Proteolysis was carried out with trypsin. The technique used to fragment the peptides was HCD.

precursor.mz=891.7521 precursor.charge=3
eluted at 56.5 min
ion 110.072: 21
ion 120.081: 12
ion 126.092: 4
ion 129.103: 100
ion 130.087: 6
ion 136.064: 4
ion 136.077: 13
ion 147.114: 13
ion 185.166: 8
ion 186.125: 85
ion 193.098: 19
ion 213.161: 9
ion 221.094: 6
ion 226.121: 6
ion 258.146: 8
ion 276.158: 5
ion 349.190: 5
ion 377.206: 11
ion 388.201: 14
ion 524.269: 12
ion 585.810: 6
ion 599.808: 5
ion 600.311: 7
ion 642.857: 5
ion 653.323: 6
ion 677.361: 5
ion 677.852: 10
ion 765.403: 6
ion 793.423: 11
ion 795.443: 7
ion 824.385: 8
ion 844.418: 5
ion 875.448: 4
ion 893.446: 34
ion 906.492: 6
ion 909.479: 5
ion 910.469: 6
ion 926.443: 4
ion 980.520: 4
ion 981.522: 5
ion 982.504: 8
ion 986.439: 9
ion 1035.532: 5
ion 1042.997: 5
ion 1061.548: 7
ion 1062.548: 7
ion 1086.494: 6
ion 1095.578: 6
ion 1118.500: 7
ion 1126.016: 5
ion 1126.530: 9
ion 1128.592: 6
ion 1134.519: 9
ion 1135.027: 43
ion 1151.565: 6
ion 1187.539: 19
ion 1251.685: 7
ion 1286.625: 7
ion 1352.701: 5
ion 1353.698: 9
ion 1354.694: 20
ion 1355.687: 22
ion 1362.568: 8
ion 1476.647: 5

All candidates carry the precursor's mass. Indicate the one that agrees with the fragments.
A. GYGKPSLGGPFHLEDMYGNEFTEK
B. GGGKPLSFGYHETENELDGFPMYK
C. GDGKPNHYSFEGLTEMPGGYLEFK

A (GYGKPSLGGPFHLEDMYGNEFTEK).

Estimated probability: 0.99
Fragment matches: 147.114 (y1), 276.158 (y2), 377.206 (y3), 524.269 (y4), 653.323 (y5), 824.385 (y7), 1118.500 (y9), 1362.568 (y11), 1134.519 (y20 2+), 221.094 (b2), 1061.548 (b11), 599.808 (b12 2+), 129.103 (y1-H2O), 130.087 (y1-NH3), 258.146 (y2-H2O), 1126.016 (y20-NH3 2+), 388.201 (b4-H2O), 193.098 (a2), 349.190 (YGK internal), 110.072 (immonium H), 120.081 (immonium F), 136.077 (immonium Y), 600.311 (b12 2+ iso1), 1062.548 (b11 iso1)